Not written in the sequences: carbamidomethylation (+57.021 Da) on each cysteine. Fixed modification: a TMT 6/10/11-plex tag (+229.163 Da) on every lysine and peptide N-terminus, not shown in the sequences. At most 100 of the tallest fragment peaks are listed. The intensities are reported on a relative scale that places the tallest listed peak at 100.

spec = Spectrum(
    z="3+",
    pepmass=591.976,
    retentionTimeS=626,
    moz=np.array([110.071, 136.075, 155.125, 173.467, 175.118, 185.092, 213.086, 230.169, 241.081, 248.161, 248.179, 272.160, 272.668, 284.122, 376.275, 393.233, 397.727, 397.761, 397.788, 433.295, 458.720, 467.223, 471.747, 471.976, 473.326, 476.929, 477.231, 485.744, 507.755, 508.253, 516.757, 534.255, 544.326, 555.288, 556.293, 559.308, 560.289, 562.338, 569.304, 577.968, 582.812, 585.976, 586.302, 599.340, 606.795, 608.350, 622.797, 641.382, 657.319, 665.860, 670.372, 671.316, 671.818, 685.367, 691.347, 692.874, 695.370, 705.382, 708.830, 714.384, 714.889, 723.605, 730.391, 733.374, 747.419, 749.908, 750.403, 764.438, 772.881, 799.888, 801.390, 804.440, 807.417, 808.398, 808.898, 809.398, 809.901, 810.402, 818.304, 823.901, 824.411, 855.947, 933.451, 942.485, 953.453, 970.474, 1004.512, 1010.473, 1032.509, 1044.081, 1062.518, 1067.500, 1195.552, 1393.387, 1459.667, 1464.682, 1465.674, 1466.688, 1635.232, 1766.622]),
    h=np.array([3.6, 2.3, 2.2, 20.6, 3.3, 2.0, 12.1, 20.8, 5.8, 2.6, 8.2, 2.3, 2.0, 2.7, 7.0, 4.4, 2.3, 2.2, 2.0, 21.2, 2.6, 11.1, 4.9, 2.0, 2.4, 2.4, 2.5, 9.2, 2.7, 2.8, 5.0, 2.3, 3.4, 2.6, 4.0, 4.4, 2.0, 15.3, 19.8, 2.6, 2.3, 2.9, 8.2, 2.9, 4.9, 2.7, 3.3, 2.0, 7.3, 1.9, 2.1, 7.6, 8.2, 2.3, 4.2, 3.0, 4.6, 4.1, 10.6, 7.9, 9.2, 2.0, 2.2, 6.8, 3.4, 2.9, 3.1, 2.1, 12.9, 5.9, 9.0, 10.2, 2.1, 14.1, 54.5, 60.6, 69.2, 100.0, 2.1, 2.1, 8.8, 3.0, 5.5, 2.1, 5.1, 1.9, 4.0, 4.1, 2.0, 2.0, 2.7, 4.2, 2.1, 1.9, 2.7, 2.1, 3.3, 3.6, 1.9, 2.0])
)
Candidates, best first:
1) YYREEGGQEGK, 99%
Mods: only the fixed ones
Formula: C72[13C]8H122N18[15N]2O25
Calculated monoisotopic mass: 1772.9099 Da
Bond coverage: 8 of 10
Protein match: Required for respiratory growth protein 7, mitochondrial (CTHT_0029540, G0S8D9)
Location: 270-280
Species: Chaetomium thermophilum
Precursor neutral mass: 1772.906 Da
Order not fixed by the main ion series: G7-Q8
Ion assignments: [(376.275, "y1 +K"), (433.295, "y2 +G"), (562.338, "y3 +E"), (747.419, "y5 +GQ"), (804.440, "y6 +G"), (1062.518, "y8 +EE"), (691.347, "y10²⁺ +YR"), (393.233, "b1 +Y"), (556.293, "b2 +Y"), (970.474, "b5 +REE"), (485.744, "b5²⁺"), (606.795, "b8²⁺ +GGQ"), (671.316, "b9²⁺ +E"), (544.326, "y3-H2O"), (272.668, "y3-H2O²⁺"), (730.391, "y5-NH3"), (695.370, "b3-NH3"), (824.411, "b4-NH3"), (953.453, "b5-NH3"), (477.231, "b5-NH3²⁺"), (1010.473, "b6-NH3"), (1067.500, "b7-NH3"), (534.255, "b7-NH3²⁺"), (1195.552, "b8-NH3"), (942.485, "a5"), (585.976, "parent-H2O³⁺"), (586.302, "parent-NH3³⁺"), (136.075, "Imm-Y"), (230.169, "cleaved tag"), (671.818, "b9²⁺ 13C")]

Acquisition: Material from Thermochaetoides thermophila was analysed. Sample details: strain: CGMCC 3.17990; material: mycelium; medium: CCM medium; time: 3 days growth; temperature: 30, 50 and 55 °C mixed in one TMT set; fraction: 7. The protease here was trypsin. Measured on Q Exactive Plus (HCD).